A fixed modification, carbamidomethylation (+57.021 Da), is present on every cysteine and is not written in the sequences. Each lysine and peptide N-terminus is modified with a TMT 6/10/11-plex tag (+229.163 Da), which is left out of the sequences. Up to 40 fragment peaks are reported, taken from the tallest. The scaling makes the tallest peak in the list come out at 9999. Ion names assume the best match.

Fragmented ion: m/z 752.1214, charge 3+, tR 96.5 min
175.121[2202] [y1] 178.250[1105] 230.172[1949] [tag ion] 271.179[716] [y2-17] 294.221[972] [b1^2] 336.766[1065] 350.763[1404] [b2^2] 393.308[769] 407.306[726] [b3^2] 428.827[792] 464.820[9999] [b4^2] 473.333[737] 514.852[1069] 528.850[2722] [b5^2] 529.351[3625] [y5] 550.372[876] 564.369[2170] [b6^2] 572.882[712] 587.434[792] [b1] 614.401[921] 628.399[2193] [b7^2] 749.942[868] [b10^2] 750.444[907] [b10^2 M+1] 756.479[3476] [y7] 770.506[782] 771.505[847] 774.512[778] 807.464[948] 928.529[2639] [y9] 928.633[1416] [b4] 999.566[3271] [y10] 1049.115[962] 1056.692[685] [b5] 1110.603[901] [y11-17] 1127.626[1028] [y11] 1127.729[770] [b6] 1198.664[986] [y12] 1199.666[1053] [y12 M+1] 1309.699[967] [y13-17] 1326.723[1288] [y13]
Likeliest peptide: KLLDQAQAGDNIGALLR
Assignment confidence: 99%
Formula: C93[13C]8H174N26[15N]2O29
Calculated monoisotopic mass: 2253.3211 Da
Precursor error: +9.4 ppm
Intensity explained: 80%
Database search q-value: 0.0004
Observed mass: 2253.342 Da

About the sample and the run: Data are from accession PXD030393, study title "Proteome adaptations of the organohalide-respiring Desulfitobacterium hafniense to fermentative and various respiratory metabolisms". Material from Desulfitobacterium hafniense DCB-2 was analysed. Experimental condition: strain: DCB-2; material: cells; extract: OFF-Gel peptide fraction; fraction: 06. Enzyme used for proteolysis: trypsin. Spectra were recorded on Orbitrap Fusion Lumos using HCD fragmentation.